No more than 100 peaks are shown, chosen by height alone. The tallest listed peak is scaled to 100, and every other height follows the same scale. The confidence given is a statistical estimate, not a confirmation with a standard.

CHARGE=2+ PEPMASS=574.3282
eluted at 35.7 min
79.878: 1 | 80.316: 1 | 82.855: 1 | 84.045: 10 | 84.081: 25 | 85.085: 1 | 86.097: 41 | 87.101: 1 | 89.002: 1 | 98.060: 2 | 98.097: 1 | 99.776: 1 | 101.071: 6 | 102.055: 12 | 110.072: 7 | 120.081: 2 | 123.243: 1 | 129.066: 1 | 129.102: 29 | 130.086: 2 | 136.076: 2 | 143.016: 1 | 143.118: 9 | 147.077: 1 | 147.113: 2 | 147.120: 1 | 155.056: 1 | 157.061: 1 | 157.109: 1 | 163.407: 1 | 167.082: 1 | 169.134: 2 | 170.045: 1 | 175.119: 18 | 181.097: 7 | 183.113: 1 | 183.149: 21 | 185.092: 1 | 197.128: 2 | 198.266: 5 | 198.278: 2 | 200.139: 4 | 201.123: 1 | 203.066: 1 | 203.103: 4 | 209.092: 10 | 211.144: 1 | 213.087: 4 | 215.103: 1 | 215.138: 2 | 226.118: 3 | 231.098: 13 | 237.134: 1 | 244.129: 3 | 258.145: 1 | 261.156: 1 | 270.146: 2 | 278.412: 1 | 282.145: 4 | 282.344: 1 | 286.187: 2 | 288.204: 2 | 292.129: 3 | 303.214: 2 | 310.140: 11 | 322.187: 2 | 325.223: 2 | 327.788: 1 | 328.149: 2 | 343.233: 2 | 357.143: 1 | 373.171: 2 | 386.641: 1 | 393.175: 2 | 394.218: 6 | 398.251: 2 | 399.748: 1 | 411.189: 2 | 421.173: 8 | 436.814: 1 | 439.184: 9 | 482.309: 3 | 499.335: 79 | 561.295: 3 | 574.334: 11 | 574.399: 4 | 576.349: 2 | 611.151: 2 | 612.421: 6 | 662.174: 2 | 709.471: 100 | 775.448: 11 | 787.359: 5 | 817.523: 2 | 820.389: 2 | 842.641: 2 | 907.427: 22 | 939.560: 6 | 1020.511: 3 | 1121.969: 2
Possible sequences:
- [Gln->pyro-Glu]-QPTEPIPVKR 0.99
Mods: cyclisation to pyroglutamate on the N-terminus
Elemental formula: C52H86N14O15
Calculated mass: 1146.6397 Da
Protein: Putative eukaryotic translation initiation factor 4e-binding protein (G4VLC5)
Protein positions: 4-13
Protein's organism: Schistosoma mansoni
Precursor neutral mass: 1146.642 Da
Peak labels: 84.045 a1, 84.081 imm(K-NH3), 85.085 imm(K-NH3) M+1, 86.097 imm(L/I), 87.101 imm(L/I) M+1, 101.071 imm(Q), 102.055 imm(E), 157.109 y1-H2O, 169.134 int PV-CO, 175.119 y1, 181.097 a2, 183.149 int PI-CO, 197.128 int PV, 203.103 int TE-CO, 209.092 b2, 211.144 int PI, 213.087 int TE-H2O, 231.098 int TE, 282.145 a3, 286.187 y2-NH3, 292.129 b3-H2O, 303.214 y2, 310.140 b3, 325.223 int PVK, 328.149 int PTE, 411.189 a4, 421.173 b4-H2O, 439.184 b4, 482.309 y4-NH3, 499.335 y4, 612.421 y5, 709.471 y6, 939.560 y8

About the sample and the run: The sample was prepared from Schistosoma mansoni. Recorded for this sample: material: esophageal fragment; time: adult, 45 days after mouse infection. The protein sample was treated with trypsin for digestion.